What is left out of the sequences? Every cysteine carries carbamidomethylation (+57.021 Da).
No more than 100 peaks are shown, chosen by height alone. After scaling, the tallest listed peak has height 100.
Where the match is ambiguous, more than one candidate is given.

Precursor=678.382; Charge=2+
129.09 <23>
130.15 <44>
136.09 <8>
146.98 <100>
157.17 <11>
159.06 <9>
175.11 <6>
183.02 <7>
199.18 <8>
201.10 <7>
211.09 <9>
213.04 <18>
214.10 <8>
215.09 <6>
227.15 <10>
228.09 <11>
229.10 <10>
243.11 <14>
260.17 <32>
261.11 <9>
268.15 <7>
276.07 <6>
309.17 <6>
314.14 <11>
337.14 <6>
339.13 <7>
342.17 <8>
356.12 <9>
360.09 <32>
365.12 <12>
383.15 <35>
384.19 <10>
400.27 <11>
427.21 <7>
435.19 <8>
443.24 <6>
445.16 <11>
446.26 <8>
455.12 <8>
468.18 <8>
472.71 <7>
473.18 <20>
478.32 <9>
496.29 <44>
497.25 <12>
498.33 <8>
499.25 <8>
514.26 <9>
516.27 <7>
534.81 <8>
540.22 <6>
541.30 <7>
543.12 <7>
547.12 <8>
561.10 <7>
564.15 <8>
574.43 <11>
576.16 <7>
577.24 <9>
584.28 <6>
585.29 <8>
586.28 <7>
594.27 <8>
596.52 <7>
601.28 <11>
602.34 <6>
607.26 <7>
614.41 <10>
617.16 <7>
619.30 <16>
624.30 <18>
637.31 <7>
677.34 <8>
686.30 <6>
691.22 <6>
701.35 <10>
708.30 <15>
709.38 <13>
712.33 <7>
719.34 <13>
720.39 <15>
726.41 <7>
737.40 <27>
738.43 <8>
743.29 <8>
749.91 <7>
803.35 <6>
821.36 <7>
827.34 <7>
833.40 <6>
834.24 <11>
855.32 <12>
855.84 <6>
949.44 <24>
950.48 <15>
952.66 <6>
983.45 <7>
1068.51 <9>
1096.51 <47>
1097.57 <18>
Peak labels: y1 at 146.98, y2 at 260.17, y5 at 619.30, b3 at 339.13, b6 at 624.30, b7 at 737.40, b9 at 949.44, b10 at 1096.51, y1-H2O at 129.09, y2-NH3 at 243.11, y5-H2O at 601.28, b6-NH3 at 607.26, b7-H2O at 719.34, b7-NH3 at 720.39, a10 at 1068.51, b7 13C at 738.43, b9 13C at 950.48, b10 13C at 1097.57
Matches:
  KLPGLDIPDFLQ (prob. 99%)
Chemical formula: C64H102N14O18
Intensity explained: 33%
From protein: Cell division protein FtsZ (ftsZ, Q10Y59)
Position in protein: 404-415
Species: Trichodesmium erythraeum
Peptide ends: one end was not made by the enzyme
Order not shown by the fragments: K1-P3, G4-D6, P8-D9

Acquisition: The sample is from Trichodesmium erythraeum IMS101. Recorded for this sample: strain: IMS101. Enzyme used for proteolysis: trypsin. The instrument used was Orbitrap Fusion. Fragment masses are of low resolution, good to about 0.5 m/z.